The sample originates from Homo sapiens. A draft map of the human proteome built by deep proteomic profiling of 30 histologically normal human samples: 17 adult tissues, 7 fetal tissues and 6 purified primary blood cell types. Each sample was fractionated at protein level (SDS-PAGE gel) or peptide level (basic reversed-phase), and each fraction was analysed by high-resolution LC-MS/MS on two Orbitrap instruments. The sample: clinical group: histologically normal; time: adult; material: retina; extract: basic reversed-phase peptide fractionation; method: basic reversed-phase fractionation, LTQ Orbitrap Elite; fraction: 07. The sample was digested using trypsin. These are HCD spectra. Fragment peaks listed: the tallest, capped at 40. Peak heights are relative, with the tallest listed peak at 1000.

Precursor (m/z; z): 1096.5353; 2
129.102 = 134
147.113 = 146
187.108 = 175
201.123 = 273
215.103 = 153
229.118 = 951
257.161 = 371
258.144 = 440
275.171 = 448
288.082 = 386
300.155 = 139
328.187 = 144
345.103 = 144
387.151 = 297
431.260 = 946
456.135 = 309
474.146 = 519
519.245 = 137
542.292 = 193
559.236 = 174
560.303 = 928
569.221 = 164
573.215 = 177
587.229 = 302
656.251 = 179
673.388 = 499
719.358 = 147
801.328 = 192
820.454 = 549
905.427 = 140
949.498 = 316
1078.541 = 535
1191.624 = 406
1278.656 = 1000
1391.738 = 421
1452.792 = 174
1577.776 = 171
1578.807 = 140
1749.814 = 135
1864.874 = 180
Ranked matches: {"IDVN[+0.9840]GDGELSLEEFIEGVQK": "99%"}
Elemental formula: C95H150N22O37; Share of listed intensity explained: 79%
Identified fragments:
129.102 = 134 <y1-18>
147.113 = 146 <y1>
187.108 = 175 <internal DV-28>
201.123 = 273 <a2>
215.103 = 153 <internal DV>
229.118 = 951 <b2>
257.161 = 371 <y2-18>
258.144 = 440 <y2-17>
275.171 = 448 <y2>
288.082 = 386 <internal N[+0.9840]GD>
300.155 = 139 <internal GEL>
328.187 = 144 <b3>
345.103 = 144 <internal N[+0.9840]GDG>
387.151 = 297 <internal DVN[+0.9840]G>
431.260 = 946 <y4>
456.135 = 309 <?>
474.146 = 519 <?>
519.245 = 137 <internal LEEF>
542.292 = 193 <y5-18>
559.236 = 174 <?>
560.303 = 928 <y5>
569.221 = 164 <?>
573.215 = 177 <?>
587.229 = 302 <?>
656.251 = 179 <?>
673.388 = 499 <y6>
719.358 = 147 <?>
801.328 = 192 <b8>
820.454 = 549 <y7>
905.427 = 140 <?>
949.498 = 316 <y8>
1078.541 = 535 <y9>
1191.624 = 406 <y10>
1278.656 = 1000 <y11>
1391.738 = 421 <y12>
1452.792 = 174 <?>
1577.776 = 171 <?>
1578.807 = 140 <?>
1749.814 = 135 <?>
1864.874 = 180 <y17>